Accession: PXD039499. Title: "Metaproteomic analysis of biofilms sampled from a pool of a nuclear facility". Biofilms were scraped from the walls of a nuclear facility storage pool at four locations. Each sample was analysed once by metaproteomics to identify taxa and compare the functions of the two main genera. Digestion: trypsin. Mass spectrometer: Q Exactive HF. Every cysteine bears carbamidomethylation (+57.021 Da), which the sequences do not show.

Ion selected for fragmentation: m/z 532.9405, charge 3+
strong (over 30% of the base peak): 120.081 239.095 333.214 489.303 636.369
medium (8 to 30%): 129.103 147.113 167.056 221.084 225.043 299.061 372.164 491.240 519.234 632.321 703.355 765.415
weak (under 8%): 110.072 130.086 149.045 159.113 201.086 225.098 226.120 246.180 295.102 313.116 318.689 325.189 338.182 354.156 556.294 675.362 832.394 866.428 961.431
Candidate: FSHFLAEEFGVSVK (prob. 0.99)
Mods: none
Chemical formula: C76H109N17O21
Precursor error: +0.8 ppm
Share of listed intensity explained: 72%
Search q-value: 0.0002
Precursor neutral mass: 1595.800 Da
Residues the ladder does not order: F1-H3, G10-V11
Assigned peaks: 110.072 (immonium H); 120.081 (immonium F); 129.103 (y1-H2O+); 130.086 (y1-NH3+); 147.113 (y1+); 201.086 (AE internal); 225.098 (SH internal); 246.180 (y2+); 318.689 (y6++); 333.214 (y3+); 354.156 (b3-H2O+); 372.164 (b3+); 489.303 (y5+); 491.240 (a4+); 519.234 (b4+); 632.321 (b5+); 636.369 (y6+); 675.362 (a6+); 703.355 (b6+); 765.415 (y7+); 832.394 (b7+); 961.431 (b8+)